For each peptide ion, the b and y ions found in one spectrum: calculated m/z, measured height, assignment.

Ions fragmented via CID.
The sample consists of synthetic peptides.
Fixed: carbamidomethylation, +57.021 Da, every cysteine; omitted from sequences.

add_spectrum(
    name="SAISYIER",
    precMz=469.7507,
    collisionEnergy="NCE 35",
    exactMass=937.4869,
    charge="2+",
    masses=[159.076, 175.119, 272.160, 290.658, 304.162, 334.174, 359.193, 390.716, 417.246, 426.235, 522.256, 580.309, 635.340, 667.341, 764.383, 780.425, 851.462],
    heights=[12, 3, 24, 1, 9, 1, 12, 77, 21, 2, 6, 28, 5, 100, 4, 54, 1],
    ann=["b2", "y1", "b3", "y4++", "y2", "y5++", "b4", "y6++", "y3", "y7++", "b5", "y4", "b6", "y5", "b7", "y6", "y7"]
)

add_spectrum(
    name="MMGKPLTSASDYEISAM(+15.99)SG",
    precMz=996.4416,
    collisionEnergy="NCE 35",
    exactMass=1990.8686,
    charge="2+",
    masses=[310.107, 320.110, 381.144, 448.205, 459.233, 468.176, 545.257, 560.262, 581.260, 641.794, 658.341, 706.315, 710.303, 759.389, 762.857, 806.373, 836.890, 841.892, 846.421, 865.401, 873.366, 915.410, 917.458, 930.921, 958.926, 988.393, 1004.490, 1075.425, 1119.517, 1146.462, 1233.494, 1282.581, 1334.542, 1411.623, 1524.707, 1544.678, 1611.739, 1672.773, 1682.776, 1729.795, 1829.812, 1860.835],
    heights=[7, 1, 6, 8, 1, 26, 1, 1, 19, 1, 14, 2, 8, 20, 5, 8, 5, 7, 11, 73, 19, 32, 23, 6, 42, 2, 5, 8, 24, 9, 12, 25, 12, 40, 100, 32, 21, 1, 30, 3, 1, 1],
    ann=["y3", "b3", "y4", "b4", "b9++", "y5", "b5", "b11++", "y6", "b12++", "b6", "b13++", "y7", "b7", "b14++", "b15++", "y16++", "b16++", "b8", "y17++", "y8", "b17++", "b9", "y18++", "b18++", "y9", "b10", "y10", "b11", "y11", "y12", "b12", "y13", "b13", "b14", "y15", "b15", "y16", "b16", "y17", "b17", "y18"]
)

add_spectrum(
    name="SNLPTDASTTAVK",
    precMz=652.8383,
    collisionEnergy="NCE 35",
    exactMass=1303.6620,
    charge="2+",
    masses=[202.082, 246.181, 315.166, 317.218, 339.195, 412.219, 418.266, 447.232, 495.759, 513.267, 519.314, 552.301, 606.346, 609.322, 628.294, 677.383, 699.331, 786.363, 792.410, 887.411, 893.457, 988.458, 990.510, 1059.495, 1103.594, 1158.564],
    heights=[13, 1, 19, 1, 1, 1, 1, 1, 28, 1, 2, 30, 7, 1, 3, 5, 2, 1, 3, 1, 5, 1, 100, 1, 5, 3],
    ann=["b2", "y2", "b3", "y3", "y7++", "b4", "y4", "y9++", "y10++", "b5", "y5", "y11++", "y6", "y12++", "b6", "y7", "b7", "b8", "y8", "b9", "y9", "b10", "y10", "b11", "y11", "b12"]
)

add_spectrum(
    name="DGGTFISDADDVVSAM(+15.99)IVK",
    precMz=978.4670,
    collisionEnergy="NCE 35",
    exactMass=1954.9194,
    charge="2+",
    masses=[331.125, 359.265, 478.193, 489.270, 506.301, 546.784, 577.338, 582.302, 591.277, 664.370, 678.309, 683.332, 739.874, 763.438, 793.336, 813.408, 862.507, 863.932, 864.373, 892.443, 920.953, 1092.561, 1094.427, 1163.598, 1193.496, 1278.625, 1292.564, 1365.657, 1379.596, 1450.633, 1478.741, 1597.669, 1625.809, 1710.753, 1726.857, 1809.821, 1840.900],
    heights=[2, 4, 5, 1, 8, 2, 9, 1, 12, 57, 6, 2, 2, 33, 7, 14, 13, 8, 13, 3, 2, 21, 7, 19, 16, 24, 27, 100, 5, 6, 24, 4, 2, 5, 1, 4, 1],
    ann=["b4", "y3", "b5", "y9++", "y4", "y10++", "y5", "y11++", "b6", "y6", "b7", "y13++", "y14++", "y7", "b8", "y15++", "y8", "y16++", "b9", "y17++", "y18++", "y10", "b11", "y11", "b12", "y12", "b13", "y13", "b14", "b15", "y14", "b16", "y15", "b17", "y16", "b18", "y18"]
)

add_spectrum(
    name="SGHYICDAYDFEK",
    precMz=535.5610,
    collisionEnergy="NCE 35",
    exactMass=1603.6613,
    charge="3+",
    masses=[212.116, 269.629, 276.155, 279.637, 282.120, 351.161, 359.652, 386.679, 417.166, 423.224, 444.193, 445.183, 452.685, 524.208, 538.251, 558.267, 580.750, 591.730, 662.282, 665.264, 701.314, 718.298, 729.785, 730.811, 759.322, 772.351, 833.325, 887.378, 904.362, 1047.409, 1067.425, 1182.452, 1329.521],
    heights=[1, 1, 6, 2, 1, 14, 15, 9, 34, 13, 20, 4, 70, 23, 5, 13, 1, 6, 1, 2, 100, 6, 7, 1, 1, 21, 9, 29, 14, 1, 1, 1, 1],
    ann=["y3++", "y4++", "y2", "b5++", "b3", "y5++", "b6++", "y6++", "b7++", "y3", "y7++", "b4", "b8++", "y8++", "y4", "b5", "y9++", "b10++", "y10++", "b11++", "y5", "b6", "b12++", "y11++", "y12++", "y6", "b7", "y7", "b8", "y8", "b9", "b10", "b11"]
)

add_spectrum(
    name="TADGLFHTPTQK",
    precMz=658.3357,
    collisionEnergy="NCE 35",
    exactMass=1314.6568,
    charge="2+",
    masses=[275.171, 288.119, 345.140, 356.193, 376.219, 422.203, 429.727, 458.225, 470.730, 473.272, 486.269, 514.780, 521.254, 572.293, 574.320, 585.283, 605.293, 711.378, 742.352, 843.400, 858.447, 940.452, 971.531, 1028.552, 1041.500, 1143.579, 1169.559, 1214.616],
    heights=[4, 5, 4, 6, 5, 3, 7, 9, 3, 54, 5, 100, 2, 65, 48, 4, 11, 47, 36, 50, 73, 2, 7, 11, 8, 14, 18, 1],
    ann=["y2", "b3", "b4", "y6++", "y3", "b8++", "y7++", "b5", "b9++", "y4", "y8++", "y9++", "b10++", "y10++", "y5", "b11++", "b6", "y6", "b7", "b8", "y7", "b9", "y8", "y9", "b10", "y10", "b11", "y11"]
)

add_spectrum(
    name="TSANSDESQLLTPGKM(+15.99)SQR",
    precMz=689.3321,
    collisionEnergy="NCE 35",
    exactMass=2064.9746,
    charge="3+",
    masses=[195.608, 260.124, 303.178, 333.174, 361.684, 374.167, 390.210, 410.211, 460.735, 461.199, 517.277, 537.245, 573.819, 576.226, 637.848, 681.364, 705.269, 722.361, 745.885, 765.376, 792.301, 803.399, 819.414, 838.893, 846.915, 882.409, 903.936, 920.359, 920.462, 939.455, 946.439, 982.971, 1033.443, 1033.546, 1146.527, 1146.630, 1247.575],
    heights=[1, 1, 1, 1, 1, 2, 1, 9, 17, 17, 3, 1, 3, 2, 2, 9, 1, 1, 14, 1, 1, 30, 4, 1, 46, 1, 64, 1, 1, 100, 1, 6, 1, 1, 1, 1, 1],
    ann=["y3++", "b3", "y2", "y5++", "y6++", "b4", "y3", "y7++", "y8++", "b5", "y9++", "y4", "y10++", "b6", "y11++", "y12++", "b7", "y6", "y13++", "b15++", "b8", "y14++", "y7", "b16++", "y15++", "b17++", "y16++", "b9", "y8", "y17++", "b18++", "y18++", "b10", "y9", "b11", "y10", "b12"]
)

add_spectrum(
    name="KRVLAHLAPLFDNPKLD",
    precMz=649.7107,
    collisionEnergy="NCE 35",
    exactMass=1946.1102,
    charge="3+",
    masses=[247.129, 249.182, 285.203, 351.177, 353.230, 384.272, 409.772, 445.290, 472.277, 481.253, 493.817, 497.356, 529.779, 550.359, 565.298, 568.393, 586.320, 621.840, 623.893, 681.406, 690.370, 701.346, 705.452, 738.428, 782.430, 786.954, 818.536, 831.964, 848.415, 851.002, 889.573, 907.544, 961.499, 986.626, 1058.552, 1099.710, 1129.589, 1242.673, 1361.805, 1475.848],
    heights=[3, 1, 1, 1, 8, 1, 27, 100, 6, 2, 5, 2, 46, 14, 10, 8, 10, 14, 12, 18, 2, 5, 7, 17, 2, 3, 6, 2, 11, 24, 31, 10, 3, 1, 51, 1, 10, 2, 1, 1],
    ann=["y2", "b4++", "b2", "y6++", "b6++", "b3", "b7++", "b8++", "y4", "y8++", "b9++", "b4", "y9++", "b10++", "y10++", "b5", "y5", "y11++", "b11++", "b12++", "y12++", "y6", "b6", "b13++", "y14++", "b14++", "b7", "y15++", "y7", "b15++", "b8", "b16++", "y8", "b9", "y9", "b10", "y10", "y11", "b12", "b13"]
)